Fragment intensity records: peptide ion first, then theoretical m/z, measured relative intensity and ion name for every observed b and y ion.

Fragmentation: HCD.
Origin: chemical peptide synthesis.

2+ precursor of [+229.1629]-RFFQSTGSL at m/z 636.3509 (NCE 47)
132.10 : 1.00 y1
219.13 : 0.62 y2
386.27 : 0.46 b1
404.74 : 0.36 b4(2+)
448.25 : 0.21 b5(2+)
498.78 : 0.09 b6(2+)
527.29 : 0.08 b7(2+)
533.34 : 0.09 b2
570.80 : 0.04 b8(2+)
680.41 : 0.53 b3
808.47 : 0.19 b4
895.50 : 0.06 b5

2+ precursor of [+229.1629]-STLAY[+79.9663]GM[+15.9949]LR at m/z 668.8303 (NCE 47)
175.12 : 1.00 y1
288.20 : 0.38 y2
317.20 : 0.39 b1
418.25 : 0.51 b2
531.33 : 0.62 b3
602.37 : 0.66 b4
845.40 : 0.14 b5
902.42 : 0.19 b6

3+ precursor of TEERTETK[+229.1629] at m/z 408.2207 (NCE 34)
231.10 : 0.15 b2
239.17 : 0.01 y2(2+)
376.28 : 0.44 y1
432.26 : 0.21 y5(2+)
477.32 : 0.43 y2
496.78 : 1.00 y6(2+)
516.24 : 0.09 b4
561.30 : 0.67 y7(2+)
606.37 : 0.11 y3
617.29 : 0.07 b5
707.41 : 0.21 y4
746.33 : 0.04 b6

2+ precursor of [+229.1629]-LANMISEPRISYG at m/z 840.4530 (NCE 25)
343.25 : 0.18 b1
414.29 : 0.12 b2
528.33 : 0.05 b3
621.35 : 0.09 b9(2+)
659.37 : 0.08 b4
677.89 : 0.05 b10(2+)
692.37 : 1.00 y6
721.41 : 0.07 b11(2+)
772.46 : 0.14 b5
802.94 : 0.14 b12(2+)
859.49 : 0.06 b6
908.45 : 0.08 y8
988.53 : 0.79 b7
1021.53 : 0.08 y9
1266.61 : 0.08 y11
1337.65 : 0.14 y12

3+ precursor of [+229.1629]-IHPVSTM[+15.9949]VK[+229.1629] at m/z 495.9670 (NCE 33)
240.66 : 0.07 b2(2+)
289.19 : 0.11 b3(2+)
311.69 : 0.04 y3(2+)
338.72 : 0.19 b4(2+)
343.25 : 0.17 b1
362.22 : 0.05 y4(2+)
376.28 : 0.40 y1
382.24 : 0.12 b5(2+)
405.73 : 0.02 y5(2+)
432.76 : 0.06 b6(2+)
475.34 : 0.41 y2
480.31 : 1.00 b2
503.79 : 0.08 y7(2+)
506.28 : 0.06 b7(2+)
577.37 : 0.02 b3
622.38 : 0.11 y3
676.43 : 0.11 b4
723.43 : 0.09 y4
763.47 : 0.04 b5
810.46 : 0.30 y5

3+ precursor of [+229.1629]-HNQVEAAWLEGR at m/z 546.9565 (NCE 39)
175.12 : 0.16 y1
184.12 : 0.04 b1(2+)
232.14 : 0.28 y2
241.14 : 0.24 b2(2+)
305.17 : 1.00 b3(2+)
354.70 : 0.20 b4(2+)
361.18 : 0.16 y3
367.23 : 0.31 b1
419.22 : 0.21 b5(2+)
454.74 : 0.05 b6(2+)
474.27 : 0.29 y4
481.27 : 0.34 b2
609.33 : 0.28 b3
660.35 : 0.30 y5
708.40 : 0.07 b4
731.38 : 0.29 y6
802.42 : 0.33 y7
837.44 : 0.08 b5
908.48 : 0.04 b6
931.46 : 0.32 y8
979.52 : 0.06 b7
1030.53 : 0.05 y9

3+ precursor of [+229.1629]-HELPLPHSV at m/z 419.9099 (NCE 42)
118.09 : 0.02 y1
184.12 : 0.14 b1(2+)
205.12 : 0.04 y2
248.64 : 0.11 b2(2+)
305.18 : 0.06 b3(2+)
342.18 : 0.22 y3
353.71 : 0.02 b4(2+)
367.23 : 1.00 b1
439.23 : 0.14 y4
496.27 : 0.54 b2
552.31 : 0.01 y5
609.36 : 0.12 b3

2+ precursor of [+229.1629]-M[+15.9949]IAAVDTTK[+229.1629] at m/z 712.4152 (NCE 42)
376.28 : 0.87 y1
377.21 : 0.44 b1
477.32 : 0.50 y2
490.29 : 0.11 b2
561.33 : 0.17 b3
578.37 : 1.00 y3
632.36 : 0.11 b4
693.40 : 0.55 y4
731.43 : 0.04 b5
792.47 : 0.26 y5
846.46 : 0.06 b6
863.50 : 0.32 y6
934.54 : 0.42 y7
1047.62 : 0.19 y8

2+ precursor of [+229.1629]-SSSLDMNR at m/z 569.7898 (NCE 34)
175.12 : 0.38 y1
317.20 : 0.10 b1
404.23 : 0.05 b2
420.20 : 1.00 y3
491.27 : 0.10 b3
604.35 : 0.10 b4
719.38 : 0.76 b5
822.38 : 0.05 y7
850.42 : 0.10 b6
964.46 : 0.10 b7

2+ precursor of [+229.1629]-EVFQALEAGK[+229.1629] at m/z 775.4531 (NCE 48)
359.21 : 1.00 b1
376.28 : 0.11 y1
433.30 : 0.13 y2
458.28 : 0.41 b2
504.33 : 0.13 y3
605.35 : 0.24 b3
633.38 : 0.06 y4
733.41 : 0.22 b4
746.46 : 0.03 y5
804.45 : 0.10 b5
817.50 : 0.03 y6
917.53 : 0.02 b6
1046.57 : 0.01 b7